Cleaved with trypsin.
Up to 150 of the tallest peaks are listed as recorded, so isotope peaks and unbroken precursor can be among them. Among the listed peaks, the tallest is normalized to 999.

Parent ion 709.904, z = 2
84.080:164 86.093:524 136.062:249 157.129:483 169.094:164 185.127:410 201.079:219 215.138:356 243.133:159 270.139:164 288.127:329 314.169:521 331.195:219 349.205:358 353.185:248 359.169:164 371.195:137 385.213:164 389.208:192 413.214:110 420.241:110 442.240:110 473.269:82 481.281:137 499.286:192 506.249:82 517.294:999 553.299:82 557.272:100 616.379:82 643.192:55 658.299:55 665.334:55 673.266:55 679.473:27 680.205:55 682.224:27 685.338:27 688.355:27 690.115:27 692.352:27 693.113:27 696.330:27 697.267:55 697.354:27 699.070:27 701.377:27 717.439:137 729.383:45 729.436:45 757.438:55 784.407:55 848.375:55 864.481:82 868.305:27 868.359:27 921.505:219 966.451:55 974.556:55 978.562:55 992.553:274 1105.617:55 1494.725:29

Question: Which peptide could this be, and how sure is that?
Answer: IAELAGFTVPATTK
Conf.: 0.99

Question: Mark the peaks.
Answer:
84.080,immonium K-NH3
86.093,a1
157.129,a2
169.094,int(PA)
185.127,b2
215.138,int(EL-CO)
243.133,int(EL)
270.139,int(PAT)
314.169,b3
331.195,y3-H2O
349.205,y3
371.195,int(ELAG)
420.241,y4
499.286,y5-H2O
517.294,y5
553.299,y11^2
616.379,y6
701.377,precursor-NH3^2
864.481,y8
921.505,y9
992.553,y10
1105.617,y11

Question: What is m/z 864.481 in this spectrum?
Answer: The signal at m/z 864.481 corresponds to y8, namely the last 8 residues (FTVPATTK), charge 1+.

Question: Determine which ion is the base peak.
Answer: m/z 517.294 is assigned as y5, that is, the last 5 residues (PATTK), charge 1+.